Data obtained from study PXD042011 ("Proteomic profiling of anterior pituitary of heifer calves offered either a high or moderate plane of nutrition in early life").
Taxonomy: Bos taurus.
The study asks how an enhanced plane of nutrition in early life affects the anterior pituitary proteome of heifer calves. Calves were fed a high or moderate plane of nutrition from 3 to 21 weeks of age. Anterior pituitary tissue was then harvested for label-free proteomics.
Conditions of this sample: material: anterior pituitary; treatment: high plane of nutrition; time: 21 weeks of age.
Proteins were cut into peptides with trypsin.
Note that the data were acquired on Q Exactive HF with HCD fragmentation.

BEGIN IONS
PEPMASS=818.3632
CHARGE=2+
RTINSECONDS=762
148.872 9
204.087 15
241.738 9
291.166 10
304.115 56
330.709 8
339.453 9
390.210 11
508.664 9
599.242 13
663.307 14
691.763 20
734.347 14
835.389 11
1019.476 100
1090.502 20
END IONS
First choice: SAENGSAPSTASADQSR
Estimated confidence: 90%
Alternative assignments: none in contention
Elemental formula: C62H102N22O30 | Error: -0.8 ppm | Matched intensity: 56% | Observed mass: 1634.712 Da | Order not shown by the fragments: S1-S6, P8-S9, S12-D14, Q15-R17
Ion assignments: 390.210 y3; 663.307 y6; 734.347 y7; 835.389 y8; 1019.476 y10; 1090.502 y11; 599.242 b7-H2O